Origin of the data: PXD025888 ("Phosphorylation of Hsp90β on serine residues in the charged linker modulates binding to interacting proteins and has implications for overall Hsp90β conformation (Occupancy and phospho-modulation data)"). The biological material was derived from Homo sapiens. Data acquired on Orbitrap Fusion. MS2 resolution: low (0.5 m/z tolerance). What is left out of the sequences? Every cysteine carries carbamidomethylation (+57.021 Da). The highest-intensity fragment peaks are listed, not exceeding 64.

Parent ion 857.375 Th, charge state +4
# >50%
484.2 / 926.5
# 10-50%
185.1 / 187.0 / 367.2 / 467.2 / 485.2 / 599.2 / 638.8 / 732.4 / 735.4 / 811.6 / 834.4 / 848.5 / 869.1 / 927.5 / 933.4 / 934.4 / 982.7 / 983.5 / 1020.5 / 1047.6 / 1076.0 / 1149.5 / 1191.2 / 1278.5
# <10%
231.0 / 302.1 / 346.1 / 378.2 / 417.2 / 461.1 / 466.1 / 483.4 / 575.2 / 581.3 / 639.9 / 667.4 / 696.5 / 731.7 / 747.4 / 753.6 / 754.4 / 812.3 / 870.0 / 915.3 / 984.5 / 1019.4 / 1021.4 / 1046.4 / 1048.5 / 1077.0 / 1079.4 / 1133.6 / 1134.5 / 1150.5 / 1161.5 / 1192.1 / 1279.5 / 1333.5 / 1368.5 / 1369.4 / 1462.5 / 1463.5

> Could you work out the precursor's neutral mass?
Applying (m/z − 1.00728) × 4 yields 3425.471 Da.

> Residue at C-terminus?
Residue: arginine (R).

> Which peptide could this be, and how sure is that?
K[+8.0142]K[+8.0142]EDDDGEIDDGEIDDDDLEEGEVK[+8.0142]DPSDR[+10.0083]
Confidence in the match: near certain

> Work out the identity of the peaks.
* 185.1 = y1
* 466.1 = y4-H2O
* 467.2 = b8(2+) or y4-NH3
* 484.2 = y4
* 485.2 = y4 M+1
* 575.2 = y10(2+)
* 581.3 = b10(2+) or y5-H2O
* 599.2 = y5
* 638.8 = b11(2+)
* 667.4 = b12(2+)
* 696.5 = y12(2+)
* 731.7 = b13(2+)
* 735.4 = y6
* 747.4 = b6
* 811.6 = y14(2+)
* 834.4 = y7
* 869.1 = y15(2+)
* 915.3 = b8-H2O
* 926.5 = y16(2+)
* 933.4 = b8
* 934.4 = b8 M+1
* 982.7 = y17(2+)
* 1020.5 = y9
* 1021.4 = y9 M+1
* 1046.4 = b9
* 1047.6 = y18(2+)
* 1076.0 = y19(2+)
* 1133.6 = y20(2+)
* 1149.5 = y10
* 1150.5 = y10 M+1
* 1161.5 = b10
* 1191.2 = y21(2+)
* 1278.5 = y11
* 1279.5 = y11 M+1
* 1333.5 = b12
* 1462.5 = b13
* 1463.5 = b13 M+1

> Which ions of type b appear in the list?
b6, b8, b9, b10, b11, b12 and b13.